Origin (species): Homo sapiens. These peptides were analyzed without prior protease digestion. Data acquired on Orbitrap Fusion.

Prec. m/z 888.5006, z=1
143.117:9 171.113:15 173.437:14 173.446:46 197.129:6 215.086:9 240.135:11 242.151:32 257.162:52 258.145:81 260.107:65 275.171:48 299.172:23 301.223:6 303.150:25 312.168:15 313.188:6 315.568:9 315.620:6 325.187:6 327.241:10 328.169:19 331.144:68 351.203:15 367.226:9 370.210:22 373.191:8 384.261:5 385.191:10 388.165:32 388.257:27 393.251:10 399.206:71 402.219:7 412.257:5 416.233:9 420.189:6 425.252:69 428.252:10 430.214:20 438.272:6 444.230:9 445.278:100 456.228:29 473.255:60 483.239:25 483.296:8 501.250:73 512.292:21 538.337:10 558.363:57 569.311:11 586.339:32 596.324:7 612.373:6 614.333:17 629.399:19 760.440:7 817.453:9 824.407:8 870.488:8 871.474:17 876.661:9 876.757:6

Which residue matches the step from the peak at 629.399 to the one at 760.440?
That is a gap of 131.041, so it matches methionine (M) (residue mass 131.040).

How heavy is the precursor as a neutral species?
M = (m/z − 1.00728) × 1 = 887.493 Da.

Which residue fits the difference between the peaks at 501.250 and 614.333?
A residue mass of 113.084, that of leucine or isoleucine (L/I), matches the observed gap of 113.083.

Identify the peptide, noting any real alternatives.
{"AGMALGIQK": "99%"}

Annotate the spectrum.
m/z 275.171: y2
m/z 388.257: y3
m/z 445.278: y4
m/z 558.363: y5
m/z 629.399: y6
m/z 760.440: y7
m/z 260.107: b3
m/z 331.144: b4
m/z 444.230: b5
m/z 501.250: b6
m/z 614.333: b7
m/z 257.162: y2-H2O
m/z 428.252: y4-NH3
m/z 612.373: y6-NH3
m/z 483.239: b6-H2O
m/z 596.324: b7-H2O
m/z 303.150: a4
m/z 416.233: a5
m/z 473.255: a6
m/z 586.339: a7
m/z 870.488: precursor-H2O
m/z 871.474: precursor-NH3
m/z 242.151: internal ALG
m/z 299.172: internal GIQ
m/z 373.191: internal GMAL
m/z 412.257: internal LGIQ

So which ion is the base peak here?
At m/z 445.278: y4, corresponding to the last 4 residues (GIQK), charge 1+.